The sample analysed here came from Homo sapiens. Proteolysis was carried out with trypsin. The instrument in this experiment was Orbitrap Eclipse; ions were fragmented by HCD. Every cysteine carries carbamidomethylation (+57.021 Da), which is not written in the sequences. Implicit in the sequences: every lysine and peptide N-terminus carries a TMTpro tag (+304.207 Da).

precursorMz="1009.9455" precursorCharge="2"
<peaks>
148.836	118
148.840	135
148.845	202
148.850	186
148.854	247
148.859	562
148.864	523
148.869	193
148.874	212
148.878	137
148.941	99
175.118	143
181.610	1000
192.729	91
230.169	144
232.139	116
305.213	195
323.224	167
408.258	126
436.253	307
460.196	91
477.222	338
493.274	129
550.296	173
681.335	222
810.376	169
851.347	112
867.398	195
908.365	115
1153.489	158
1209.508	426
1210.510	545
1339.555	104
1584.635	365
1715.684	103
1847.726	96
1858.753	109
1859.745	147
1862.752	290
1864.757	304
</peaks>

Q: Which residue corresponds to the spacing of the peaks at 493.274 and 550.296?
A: Measured gap 57.022 versus residue mass 57.021: a match to glycine (G).

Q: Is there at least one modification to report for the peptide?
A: Nope.

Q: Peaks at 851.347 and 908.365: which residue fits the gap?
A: A residue mass of 57.021, that of glycine (G), matches the observed gap of 57.018.

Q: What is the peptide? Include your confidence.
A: MGGMEGPFGGGMENMGR (confidence 0.99)

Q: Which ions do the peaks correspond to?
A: {"y1 +R": 175.12, "y2 +G": 232.14, "y4 +NM": 477.22, "y8": 851.35, "y9 +G": 908.37, "y12 +GPF": 1209.51, "b1 +M": 436.25, "b2 +G": 493.27, "b3 +G": 550.30, "b4 +M": 681.34, "b5 +E": 810.38, "b6 +G": 867.40, "y4-NH3": 460.20, "a1": 408.26, "intact tag": 305.21, "y12 13C": 1210.51}